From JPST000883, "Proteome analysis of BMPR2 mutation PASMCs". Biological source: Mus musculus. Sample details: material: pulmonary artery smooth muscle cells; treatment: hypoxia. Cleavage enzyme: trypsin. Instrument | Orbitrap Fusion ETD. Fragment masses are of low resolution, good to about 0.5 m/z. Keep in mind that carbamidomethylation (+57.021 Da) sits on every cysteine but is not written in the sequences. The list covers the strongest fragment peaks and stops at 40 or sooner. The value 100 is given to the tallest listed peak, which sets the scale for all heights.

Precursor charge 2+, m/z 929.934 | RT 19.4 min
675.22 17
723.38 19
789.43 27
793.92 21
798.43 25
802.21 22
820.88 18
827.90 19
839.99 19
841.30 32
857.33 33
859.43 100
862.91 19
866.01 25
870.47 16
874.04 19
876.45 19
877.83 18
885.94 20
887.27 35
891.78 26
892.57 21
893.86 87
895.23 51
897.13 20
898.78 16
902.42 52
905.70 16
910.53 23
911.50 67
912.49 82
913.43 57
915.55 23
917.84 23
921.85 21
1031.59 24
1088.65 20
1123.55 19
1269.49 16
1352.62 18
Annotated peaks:
859.43 → y7
1352.62 → b11
Peptide: VFQNYGKYSQHDMNK
Conf.: about even, 60%
Next best: something else, about even, 40%
Precursor neutral mass: 1857.853 Da